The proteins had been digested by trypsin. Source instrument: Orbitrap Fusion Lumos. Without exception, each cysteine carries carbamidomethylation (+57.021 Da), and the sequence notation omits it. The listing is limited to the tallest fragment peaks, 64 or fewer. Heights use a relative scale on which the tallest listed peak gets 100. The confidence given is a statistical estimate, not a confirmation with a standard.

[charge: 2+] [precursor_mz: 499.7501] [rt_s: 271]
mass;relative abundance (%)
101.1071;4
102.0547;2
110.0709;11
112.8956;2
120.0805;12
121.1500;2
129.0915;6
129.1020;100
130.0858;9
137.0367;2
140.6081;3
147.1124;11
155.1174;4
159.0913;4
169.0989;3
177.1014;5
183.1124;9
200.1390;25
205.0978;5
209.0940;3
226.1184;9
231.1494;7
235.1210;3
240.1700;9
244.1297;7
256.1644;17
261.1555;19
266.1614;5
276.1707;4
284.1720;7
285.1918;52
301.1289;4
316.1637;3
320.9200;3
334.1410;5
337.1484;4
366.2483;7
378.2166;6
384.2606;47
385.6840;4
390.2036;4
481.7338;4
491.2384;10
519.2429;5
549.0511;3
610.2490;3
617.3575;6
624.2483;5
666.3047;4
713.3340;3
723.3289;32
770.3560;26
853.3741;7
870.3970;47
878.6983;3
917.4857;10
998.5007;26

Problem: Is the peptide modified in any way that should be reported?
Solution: Nope.

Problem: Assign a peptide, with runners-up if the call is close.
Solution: {"KFGFEENK": 0.99}

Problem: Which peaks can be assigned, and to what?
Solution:
| m/z | ion |
|---|---|
| 129.1020 | y(1)-H2O+ |
| 870.3970 | y(7)+ |
| 723.3289 | y(6)+ |
| 261.1555 | y(2)+ |
| 120.0805 | imm(F) |
| 147.1124 | y(1)+ |
| 491.2384 | parent-NH3++ |
| 130.0858 | y(1)-NH3+ |
| 244.1297 | y(2)-NH3+ |
| 853.3741 | y(7)-NH3+ |
| 334.1410 | GFE internal |
| 519.2429 | y(4)+ |
| 666.3047 | y(5)+ |
| 276.1707 | b(2)+ |
| 101.1071 | a(1)+ |
| 316.1637 | b(3)-NH3+ |
| 102.0547 | imm(E) |